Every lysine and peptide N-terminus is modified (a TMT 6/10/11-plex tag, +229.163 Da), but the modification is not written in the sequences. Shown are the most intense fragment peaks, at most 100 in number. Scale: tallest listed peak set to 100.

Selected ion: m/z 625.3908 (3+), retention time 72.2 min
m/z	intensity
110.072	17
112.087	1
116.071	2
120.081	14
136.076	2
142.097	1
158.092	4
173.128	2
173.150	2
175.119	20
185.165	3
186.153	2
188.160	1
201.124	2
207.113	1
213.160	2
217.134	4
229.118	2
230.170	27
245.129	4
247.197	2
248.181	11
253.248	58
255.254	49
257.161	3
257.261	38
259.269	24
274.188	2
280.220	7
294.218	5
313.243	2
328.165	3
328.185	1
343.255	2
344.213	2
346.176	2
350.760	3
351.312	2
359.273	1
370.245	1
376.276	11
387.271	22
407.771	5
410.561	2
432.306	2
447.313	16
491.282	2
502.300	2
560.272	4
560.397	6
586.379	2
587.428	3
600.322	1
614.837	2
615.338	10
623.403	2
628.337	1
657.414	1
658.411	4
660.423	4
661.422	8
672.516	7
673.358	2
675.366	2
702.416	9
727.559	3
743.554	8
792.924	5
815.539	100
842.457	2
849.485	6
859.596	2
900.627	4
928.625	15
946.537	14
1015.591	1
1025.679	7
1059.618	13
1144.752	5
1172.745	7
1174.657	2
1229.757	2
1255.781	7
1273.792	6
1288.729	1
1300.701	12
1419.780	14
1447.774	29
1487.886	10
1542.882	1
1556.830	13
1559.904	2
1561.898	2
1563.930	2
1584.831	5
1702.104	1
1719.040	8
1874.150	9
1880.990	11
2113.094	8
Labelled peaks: 815.54 = b3+; 230.17 = tag ion; 387.27 = y3+; 175.12 = y1+; 928.63 = b4+; 946.54 = y8+; 120.08 = immonium F; 1059.62 = y9+; 1487.89 = b9+; 1874.15 = p+; 702.42 = y6+; 1255.78 = b7-H2O+; 1172.75 = b6+; 672.52 = a2+; 1025.68 = b5+; 849.49 = y7+; 1273.79 = b7+; 294.22 = b1++; 1144.75 = a6+; 158.09 = y1-NH3+; 560.27 = internal PFTVD; 900.63 = a4+; 328.17 = internal PFT-H2O; 350.76 = b2++; 587.43 = b1+; 257.16 = y2-NH3+; 346.18 = internal PFT; 502.30 = y4+; 274.19 = y2+; 1174.66 = y10+; 673.36 = internal PFTVDL; 370.25 = y3-NH3+; 328.19 = internal VDL; 112.09 = immonium R-NH3
Assignment: KIDLPFTVDLVR [99%]
Molecular formula: C82[13C]8H150N18[15N]2O22
Precursor error: +3.4 ppm
Explained intensity: 43%
Bond coverage: 11 of 11
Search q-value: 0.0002
Observed mass: 1873.151 Da
Stretches of unproven order: none

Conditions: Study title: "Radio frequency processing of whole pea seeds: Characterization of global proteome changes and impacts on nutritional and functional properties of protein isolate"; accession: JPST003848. Organism of origin: Lathyrus oleraceus subsp. oleraceus. Conditions of this sample: material: seed protein isolate. Peptides were produced with trypsin as the protease. Mass spectrometer: Q Exactive.